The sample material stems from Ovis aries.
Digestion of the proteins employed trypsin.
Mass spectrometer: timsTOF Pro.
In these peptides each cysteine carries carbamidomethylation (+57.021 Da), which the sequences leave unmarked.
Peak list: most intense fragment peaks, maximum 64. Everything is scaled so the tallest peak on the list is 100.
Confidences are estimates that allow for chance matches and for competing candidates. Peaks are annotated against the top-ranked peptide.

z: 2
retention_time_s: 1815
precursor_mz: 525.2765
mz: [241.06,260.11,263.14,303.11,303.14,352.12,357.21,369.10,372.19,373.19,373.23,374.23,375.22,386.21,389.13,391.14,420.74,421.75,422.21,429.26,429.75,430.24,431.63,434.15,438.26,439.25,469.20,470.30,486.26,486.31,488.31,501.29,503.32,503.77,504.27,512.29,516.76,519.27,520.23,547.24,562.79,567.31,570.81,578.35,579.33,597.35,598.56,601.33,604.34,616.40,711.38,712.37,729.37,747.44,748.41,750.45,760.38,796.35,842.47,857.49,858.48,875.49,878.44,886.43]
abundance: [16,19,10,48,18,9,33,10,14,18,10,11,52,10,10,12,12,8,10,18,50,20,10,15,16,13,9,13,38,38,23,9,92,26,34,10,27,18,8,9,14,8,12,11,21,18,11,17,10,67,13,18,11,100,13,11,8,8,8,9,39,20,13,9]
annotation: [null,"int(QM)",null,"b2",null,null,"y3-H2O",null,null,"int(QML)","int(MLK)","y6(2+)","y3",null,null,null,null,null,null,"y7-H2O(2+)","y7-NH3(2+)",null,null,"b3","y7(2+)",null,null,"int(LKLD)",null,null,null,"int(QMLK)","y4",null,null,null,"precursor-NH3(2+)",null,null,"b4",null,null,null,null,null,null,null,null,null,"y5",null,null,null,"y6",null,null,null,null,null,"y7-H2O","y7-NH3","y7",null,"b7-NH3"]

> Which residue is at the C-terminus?
Lysine, symbol K.

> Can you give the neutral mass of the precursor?
The m/z less the proton mass (1.00728), all multiplied by 2, is 1048.538 Da.

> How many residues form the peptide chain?
8 residues in total.

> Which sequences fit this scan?
(carb)-MQMLKLDK
Conf.: very likely

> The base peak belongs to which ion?
The peak at m/z 747.44 belongs to y6, i.e. the last 6 residues (MLKLDK), charge 1+.

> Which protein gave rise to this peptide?
Ras-related protein Rab-13 (JEQ12_000920, A0A836D859), residues 8 to 15 (shared; other genes: 6).